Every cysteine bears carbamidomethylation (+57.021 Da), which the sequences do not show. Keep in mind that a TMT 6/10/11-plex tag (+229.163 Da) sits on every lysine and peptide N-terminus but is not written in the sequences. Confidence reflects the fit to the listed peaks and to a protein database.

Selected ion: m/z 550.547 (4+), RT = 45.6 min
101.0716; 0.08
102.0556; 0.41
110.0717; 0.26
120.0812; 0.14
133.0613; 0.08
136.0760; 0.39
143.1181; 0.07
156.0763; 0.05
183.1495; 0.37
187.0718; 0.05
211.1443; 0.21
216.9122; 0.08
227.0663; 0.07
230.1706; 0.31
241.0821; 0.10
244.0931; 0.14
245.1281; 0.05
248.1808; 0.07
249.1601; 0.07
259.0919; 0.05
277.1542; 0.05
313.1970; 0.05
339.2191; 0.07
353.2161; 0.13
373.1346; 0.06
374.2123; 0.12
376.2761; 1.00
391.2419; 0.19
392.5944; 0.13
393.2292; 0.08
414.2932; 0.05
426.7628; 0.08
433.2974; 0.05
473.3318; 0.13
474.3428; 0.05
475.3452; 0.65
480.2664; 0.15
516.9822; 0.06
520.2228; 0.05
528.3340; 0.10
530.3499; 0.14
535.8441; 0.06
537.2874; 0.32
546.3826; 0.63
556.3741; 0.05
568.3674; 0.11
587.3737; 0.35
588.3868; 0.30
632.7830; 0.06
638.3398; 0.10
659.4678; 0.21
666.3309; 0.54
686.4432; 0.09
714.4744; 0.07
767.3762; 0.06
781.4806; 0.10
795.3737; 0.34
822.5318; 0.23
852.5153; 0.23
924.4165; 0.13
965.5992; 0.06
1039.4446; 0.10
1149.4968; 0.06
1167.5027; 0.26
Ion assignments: 101.0716 = imm Q | 102.0556 = imm E | 136.0760 = imm Y | 183.1495 = int PI-CO | 187.0718 = int GE | 211.1443 = int PI | 230.1706 = intact tag | 241.0821 = int EE-H2O | 244.0931 = int DQ | 249.1601 = int IY-CO | 259.0919 = int EE | 277.1542 = int IY | 373.1346 = int EDQ | 376.2761 = y1 | 475.3452 = y2 | 480.2664 = b2 | 537.2874 = b3 | 546.3826 = y3 | 638.3398 = a4 | 659.4678 = y4 | 666.3309 = b4 | 767.3762 = a5 | 795.3737 = b5 | 822.5318 = y5 | 924.4165 = b6 | 1039.4446 = b7 | 1149.4968 = b8-H2O | 1167.5027 = b8
Assignment: YSGEEEDQPIYLAVK
Estimated probability: 0.99
Mods: only the fixed ones | Explained intensity: 65% | Bonds covered: 12 of 14 | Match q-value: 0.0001 | Protein: Neudesin (Nenf, Q6IUR5) | Protein positions: 54-68 | Taxon: Rattus norvegicus | Stretches of unproven order: Y1-S2, P9-I10
Probably mixed in: GLGAPVGALVGGPK, charge 3, m/z 551.02; its peaks: 473.3318 = y2 | 528.3340 = b4 | 530.3499 = y3 | 587.3737 = y4 | 686.4432 = y5 | 781.4806 = b7 | 852.5153 = b8 | 965.5992 = b9

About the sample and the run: The origin of the sample is Rattus norvegicus. Conditions of this sample: material: adenohypophysis; multiplexed conditions: negative control and GnRH (gonadorelin) treated. The proteins underwent trypsin digestion. Acquisition details: instrument Q Exactive HF, fragmentation HCD.